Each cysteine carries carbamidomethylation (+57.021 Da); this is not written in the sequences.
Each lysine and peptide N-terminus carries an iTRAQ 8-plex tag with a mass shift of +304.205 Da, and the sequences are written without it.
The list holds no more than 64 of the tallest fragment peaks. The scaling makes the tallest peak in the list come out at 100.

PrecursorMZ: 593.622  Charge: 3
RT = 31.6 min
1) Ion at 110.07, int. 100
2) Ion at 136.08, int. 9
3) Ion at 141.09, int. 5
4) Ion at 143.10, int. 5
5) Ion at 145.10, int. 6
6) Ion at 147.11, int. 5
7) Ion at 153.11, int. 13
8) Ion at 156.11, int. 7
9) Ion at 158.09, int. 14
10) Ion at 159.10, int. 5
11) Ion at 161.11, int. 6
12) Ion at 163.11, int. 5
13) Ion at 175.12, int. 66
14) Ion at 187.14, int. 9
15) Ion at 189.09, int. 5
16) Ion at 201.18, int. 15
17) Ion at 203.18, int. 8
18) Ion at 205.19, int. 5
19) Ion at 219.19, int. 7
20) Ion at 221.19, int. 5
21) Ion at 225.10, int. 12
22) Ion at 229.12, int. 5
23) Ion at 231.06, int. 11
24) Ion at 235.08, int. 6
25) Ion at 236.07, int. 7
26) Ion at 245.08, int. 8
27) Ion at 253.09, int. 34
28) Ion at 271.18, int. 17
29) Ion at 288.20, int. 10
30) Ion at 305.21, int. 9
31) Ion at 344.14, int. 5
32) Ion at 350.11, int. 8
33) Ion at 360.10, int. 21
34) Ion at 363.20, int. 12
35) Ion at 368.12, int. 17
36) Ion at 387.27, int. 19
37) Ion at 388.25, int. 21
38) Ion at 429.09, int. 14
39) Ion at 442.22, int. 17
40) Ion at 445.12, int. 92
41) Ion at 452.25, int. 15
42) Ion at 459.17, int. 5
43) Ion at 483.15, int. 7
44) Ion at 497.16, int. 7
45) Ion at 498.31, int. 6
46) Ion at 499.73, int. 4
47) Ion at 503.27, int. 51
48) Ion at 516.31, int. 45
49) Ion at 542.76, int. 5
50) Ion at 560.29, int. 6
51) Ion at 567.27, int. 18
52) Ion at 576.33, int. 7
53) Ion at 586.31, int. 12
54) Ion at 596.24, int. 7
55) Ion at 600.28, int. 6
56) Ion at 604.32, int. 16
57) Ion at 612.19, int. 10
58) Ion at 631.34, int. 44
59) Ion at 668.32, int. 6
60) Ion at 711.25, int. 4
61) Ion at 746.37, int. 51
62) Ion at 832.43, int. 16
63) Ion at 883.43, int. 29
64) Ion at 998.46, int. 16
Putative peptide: M[Oxidation]DTIDHDDEVIR
Probability correct: 99%
Molecular formula: C66[13C]7H119N20[15N]O28S
Theoretical neutral mass: 1777.8459 Da
Explained intensity: 68%
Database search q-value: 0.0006
Source protein: ubiquitinyl hydrolase 1 (Usp9x, A0A0G2K2C7)
Residues: 1961-1972
Stretches of unproven order: none
Interpreted peaks:
mz,ion
110.07,immonium H
175.12,y1
746.37,y6
503.27,b2-CH4SO
516.31,y4
631.34,y5
253.09,internal DH
883.43,y7
360.10,internal DDE
387.27,y3
567.27,b2
442.22,y7++
271.18,y2-NH3
368.12,internal DHD
832.43,b5-CH4SO
604.32,b3-CH4SO
998.46,y8
452.25,b1
158.09,y1-NH3
225.10,internal DH-CO
231.06,internal DD
288.20,y2
305.21,cleaved tag
245.08,internal DE
497.16,internal HDDE
483.15,internal DHDD
498.31,y4-H2O
668.32,b3
229.12,internal ID
344.14,internal DEV
459.17,internal DDEV
499.73,y8++

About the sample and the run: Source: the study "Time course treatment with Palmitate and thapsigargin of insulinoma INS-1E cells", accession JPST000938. Sample source (organism): Rattus rattus. Digestion protease: trypsin. Instrument: LTQ Orbitrap Velos; fragmentation: HCD.